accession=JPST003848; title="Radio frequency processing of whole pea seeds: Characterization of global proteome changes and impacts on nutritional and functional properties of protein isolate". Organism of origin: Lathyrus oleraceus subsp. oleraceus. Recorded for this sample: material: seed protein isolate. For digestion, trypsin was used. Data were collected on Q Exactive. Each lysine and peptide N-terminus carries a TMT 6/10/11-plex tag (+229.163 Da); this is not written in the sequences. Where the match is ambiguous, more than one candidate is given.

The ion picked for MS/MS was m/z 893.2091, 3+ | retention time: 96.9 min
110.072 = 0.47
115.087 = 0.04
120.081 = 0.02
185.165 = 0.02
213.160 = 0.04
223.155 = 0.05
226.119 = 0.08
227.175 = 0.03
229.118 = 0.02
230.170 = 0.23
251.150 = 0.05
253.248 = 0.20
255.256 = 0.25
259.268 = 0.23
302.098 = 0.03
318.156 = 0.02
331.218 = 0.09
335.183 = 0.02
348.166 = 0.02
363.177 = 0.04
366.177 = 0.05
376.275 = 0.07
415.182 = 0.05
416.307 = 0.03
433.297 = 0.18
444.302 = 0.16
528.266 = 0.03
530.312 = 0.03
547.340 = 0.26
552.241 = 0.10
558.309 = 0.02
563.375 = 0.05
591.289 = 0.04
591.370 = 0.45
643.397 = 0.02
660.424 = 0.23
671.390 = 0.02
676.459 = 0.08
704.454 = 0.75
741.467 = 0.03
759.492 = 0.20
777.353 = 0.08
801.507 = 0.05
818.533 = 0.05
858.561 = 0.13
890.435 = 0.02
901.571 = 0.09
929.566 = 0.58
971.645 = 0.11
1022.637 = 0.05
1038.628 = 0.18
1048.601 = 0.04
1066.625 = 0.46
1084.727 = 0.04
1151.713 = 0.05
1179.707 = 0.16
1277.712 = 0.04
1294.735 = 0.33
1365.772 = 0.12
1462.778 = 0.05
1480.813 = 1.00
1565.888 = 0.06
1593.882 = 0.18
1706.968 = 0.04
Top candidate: TIFLPQHIDADLILVVLNGK, probability 0.99
Formula: C120[13C]8H211N27[15N]2O32
Error: +2.6 ppm
Bond coverage: 18 of 19
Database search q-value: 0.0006
Order not shown by the fragments: D11-L12
Identified fragments:
ion	m/z
y1	376.275
y2	433.297
y3	547.340
y4	660.424
y5	759.492
y6	858.561
y7	971.645
y8	1084.727
b1	331.218
b2	444.302
b3	591.370
b4	704.454
b5	801.507
b6	929.566
b7	1066.625
b8	1179.707
b9	1294.735
b10	1365.772
b12	1593.882
b13	1706.968
y3-NH3	530.312
y4-NH3	643.397
b9-NH3	1277.712
b11-H2O	1462.778
a2	416.307
a3	563.375
a4	676.459
a6	901.571
a7	1038.628
a8	1151.713
a12	1565.888
internal LV-CO	185.165
internal LV	213.160
internal HI-CO	223.155
internal PQ	226.119
internal LI	227.175
internal ID	229.118
internal HI	251.150
internal DAD	302.098
internal PQH	363.177
internal HID	366.177
internal IDAD	415.182
internal PQHID	591.289
H immonium	110.072
F immonium	120.081
tag ion	230.170